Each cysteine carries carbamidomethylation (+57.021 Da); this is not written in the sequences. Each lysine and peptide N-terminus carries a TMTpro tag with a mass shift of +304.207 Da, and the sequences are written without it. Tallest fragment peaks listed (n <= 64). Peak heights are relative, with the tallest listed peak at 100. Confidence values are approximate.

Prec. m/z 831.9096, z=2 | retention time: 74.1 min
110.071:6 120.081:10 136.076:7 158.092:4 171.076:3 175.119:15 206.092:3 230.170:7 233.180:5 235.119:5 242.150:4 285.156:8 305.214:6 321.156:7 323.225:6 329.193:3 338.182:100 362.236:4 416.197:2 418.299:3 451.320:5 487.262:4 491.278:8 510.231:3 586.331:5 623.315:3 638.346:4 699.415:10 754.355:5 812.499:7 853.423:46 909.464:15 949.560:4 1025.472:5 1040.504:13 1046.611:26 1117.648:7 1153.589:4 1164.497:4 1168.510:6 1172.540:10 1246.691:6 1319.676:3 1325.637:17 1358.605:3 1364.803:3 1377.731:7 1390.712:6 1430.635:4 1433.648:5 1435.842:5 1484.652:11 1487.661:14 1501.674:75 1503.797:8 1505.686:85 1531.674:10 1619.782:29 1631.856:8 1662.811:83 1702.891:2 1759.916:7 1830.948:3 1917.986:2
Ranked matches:
1. GEFGDVMLGDYR (prob. 0.99)
Modified residues: only the fixed ones
Error: +0.2 ppm
Intensity explained: 46%
Bond coverage: 9 of 11
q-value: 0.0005
Taxon: Rattus norvegicus
Neutral mass: 1661.805 Da
Peak labels:
110.071 6 unknown
120.081 10 Imm-F
136.076 7 Imm-Y
158.092 4 y(1)-NH3
171.076 3 unknown
175.119 15 y(1)
206.092 3 unknown
230.170 7 unknown
233.180 5 unknown
235.119 5 unknown
242.150 4 unknown
285.156 8 unknown
305.214 6 tag ion
321.156 7 y(2)-NH3
323.225 6 unknown
329.193 3 unknown
338.182 100 y(2)
362.236 4 b(1)
416.197 2 unknown
418.299 3 unknown
451.320 5 unknown
487.262 4 unknown
491.278 8 b(2)
510.231 3 y(4)
586.331 5 unknown
623.315 3 y(5)
638.346 4 b(3)
699.415 10 unknown
754.355 5 y(6)
812.499 7 unknown
853.423 46 y(7)
909.464 15 b(6)
949.560 4 unknown
1025.472 5 y(9)
1040.504 13 b(7)
1046.611 26 unknown
1117.648 7 unknown
1153.589 4 b(8)
1164.497 4 unknown
1168.510 6 unknown
1172.540 10 y(10)
1246.691 6 unknown
1319.676 3 unknown
1325.637 17 b(10)
1358.605 3 unknown
1364.803 3 unknown
1377.731 7 unknown
1390.712 6 unknown
1430.635 4 unknown
1433.648 5 unknown
1435.842 5 unknown
1484.652 11 unknown
1487.661 14 unknown
1501.674 75 unknown
1503.797 8 unknown
1505.686 85 unknown
1531.674 10 unknown
1619.782 29 unknown
1631.856 8 unknown
1662.811 83 parent
1702.891 2 unknown
1759.916 7 unknown
1830.948 3 unknown
1917.986 2 unknown

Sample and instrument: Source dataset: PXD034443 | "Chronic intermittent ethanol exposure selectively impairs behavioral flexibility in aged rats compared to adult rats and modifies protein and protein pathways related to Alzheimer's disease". The sample is from Rattus norvegicus. The sample: material: hippocampus; time: aged (70 weeks old at start); tmt mix: ethanol gavage and water gavage rats; fraction: 19. Proteins were subjected to digestion with trypsin. The instrument used was Q Exactive HF.